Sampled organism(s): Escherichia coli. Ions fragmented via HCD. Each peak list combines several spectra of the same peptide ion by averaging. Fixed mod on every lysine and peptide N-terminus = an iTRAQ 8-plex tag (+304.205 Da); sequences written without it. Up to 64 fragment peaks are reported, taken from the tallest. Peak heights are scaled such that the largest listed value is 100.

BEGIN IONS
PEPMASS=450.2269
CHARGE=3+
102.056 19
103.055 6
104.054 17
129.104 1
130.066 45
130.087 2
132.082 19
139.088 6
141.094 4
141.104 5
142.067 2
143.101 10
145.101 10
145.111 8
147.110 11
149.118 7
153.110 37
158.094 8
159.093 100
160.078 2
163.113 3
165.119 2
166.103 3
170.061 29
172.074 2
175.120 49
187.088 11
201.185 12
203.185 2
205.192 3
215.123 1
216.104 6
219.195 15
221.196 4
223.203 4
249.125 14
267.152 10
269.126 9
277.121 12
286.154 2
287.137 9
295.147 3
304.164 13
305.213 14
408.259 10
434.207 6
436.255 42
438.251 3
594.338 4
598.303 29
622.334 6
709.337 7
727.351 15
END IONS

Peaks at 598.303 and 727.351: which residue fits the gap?
Here the gap is 129.048, a match for glutamate (E) with its residue mass of 129.043.

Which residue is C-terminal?
That is arginine (R).

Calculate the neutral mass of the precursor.
Take the m/z, subtract 1.00728, multiply what remains by 3, and you get 1347.659 Da.

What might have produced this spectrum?
MWEFFER
Confidence: confident, 99%
Other candidates: none close

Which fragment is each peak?
102.056,immonium E
104.054,immonium M
158.094,y1-NH3
159.093,immonium W
175.120,y1
249.125,internal EF-CO
267.152,internal FF-CO
277.121,internal EF
286.154,y2-H2O
287.137,y2-NH3
295.147,internal FF
304.164,y2
305.213,tag ion
408.259,a1
434.207,y3-NH3
436.255,b1
594.338,a2
598.303,y4
622.334,b2
709.337,y5-H2O
727.351,y5